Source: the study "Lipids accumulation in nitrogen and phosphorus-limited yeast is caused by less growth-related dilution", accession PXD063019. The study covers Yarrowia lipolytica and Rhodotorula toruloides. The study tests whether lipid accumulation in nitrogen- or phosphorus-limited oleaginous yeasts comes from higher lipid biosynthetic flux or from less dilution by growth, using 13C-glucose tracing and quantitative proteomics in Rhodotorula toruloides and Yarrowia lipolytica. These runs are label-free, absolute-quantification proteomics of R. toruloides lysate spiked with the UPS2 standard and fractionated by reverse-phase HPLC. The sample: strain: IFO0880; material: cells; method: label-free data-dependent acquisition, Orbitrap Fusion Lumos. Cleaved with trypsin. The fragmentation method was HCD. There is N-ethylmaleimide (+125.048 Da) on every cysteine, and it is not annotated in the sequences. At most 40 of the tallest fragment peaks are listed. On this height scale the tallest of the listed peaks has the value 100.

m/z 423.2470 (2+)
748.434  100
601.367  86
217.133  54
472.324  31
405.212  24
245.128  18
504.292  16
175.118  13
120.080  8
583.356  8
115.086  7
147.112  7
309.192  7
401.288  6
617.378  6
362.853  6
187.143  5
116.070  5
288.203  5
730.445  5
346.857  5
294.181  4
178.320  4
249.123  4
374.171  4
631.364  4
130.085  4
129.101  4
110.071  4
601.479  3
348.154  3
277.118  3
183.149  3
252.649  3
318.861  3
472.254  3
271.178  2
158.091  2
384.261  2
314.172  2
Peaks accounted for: 120.080 [F immonium] | 158.091 [y1-NH3] | 175.118 [y1] | 217.133 [a2] | 245.128 [b2] | 249.123 [int FE-CO] | 271.178 [y2-NH3] | 277.118 [int FE] | 288.203 [y2] | 314.172 [int EAL] | 348.154 [int FEA] | 374.171 [b3] | 384.261 [y3-NH3] | 401.288 [y3] | 472.324 [y4] | 583.356 [y5-H2O] | 601.367 [y5] | 748.434 [y6]
First choice: PFEALLR - near certain, 99%
Modified residues: none
Monoisotopic mass: 844.4807 Da
Intensity explained: 73%
Backbone bonds with an ion: 6 of 6
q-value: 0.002